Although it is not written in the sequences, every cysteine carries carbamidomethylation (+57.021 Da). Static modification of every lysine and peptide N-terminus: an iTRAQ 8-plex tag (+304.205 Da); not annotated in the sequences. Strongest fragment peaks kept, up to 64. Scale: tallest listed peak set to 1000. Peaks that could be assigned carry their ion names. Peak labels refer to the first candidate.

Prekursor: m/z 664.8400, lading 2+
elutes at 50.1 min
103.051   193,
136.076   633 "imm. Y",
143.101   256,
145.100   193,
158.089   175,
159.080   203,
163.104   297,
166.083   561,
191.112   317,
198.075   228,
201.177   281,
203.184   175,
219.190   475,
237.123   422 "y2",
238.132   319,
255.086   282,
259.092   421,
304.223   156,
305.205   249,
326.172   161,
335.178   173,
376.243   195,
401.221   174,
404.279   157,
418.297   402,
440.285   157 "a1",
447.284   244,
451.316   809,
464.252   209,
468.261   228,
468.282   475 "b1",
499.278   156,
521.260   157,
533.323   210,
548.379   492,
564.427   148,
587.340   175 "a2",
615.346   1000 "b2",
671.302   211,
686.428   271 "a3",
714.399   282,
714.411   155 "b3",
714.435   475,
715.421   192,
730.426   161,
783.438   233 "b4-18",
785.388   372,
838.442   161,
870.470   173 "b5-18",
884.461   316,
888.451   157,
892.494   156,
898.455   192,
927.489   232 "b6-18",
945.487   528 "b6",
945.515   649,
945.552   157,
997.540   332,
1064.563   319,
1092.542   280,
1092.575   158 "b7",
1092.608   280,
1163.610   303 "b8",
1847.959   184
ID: YFVSSGFAF
How sure: 0.99
Close rivals: none
Mods: only the fixed ones
Molecular formula: C59[13C]7H89N12[15N]O16
Calculated mass: 1327.6755 Da
Share of listed intensity explained: 27%
Cleavages seen: 6 of 8
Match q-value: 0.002
Measured neutral mass: 1327.665 Da
Cleavage: one end was not made by the enzyme

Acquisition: organism=Arachis hypogaea. Proteins were digested with trypsin. The mass spectrometer used for acquisition was TripleTOF 5600.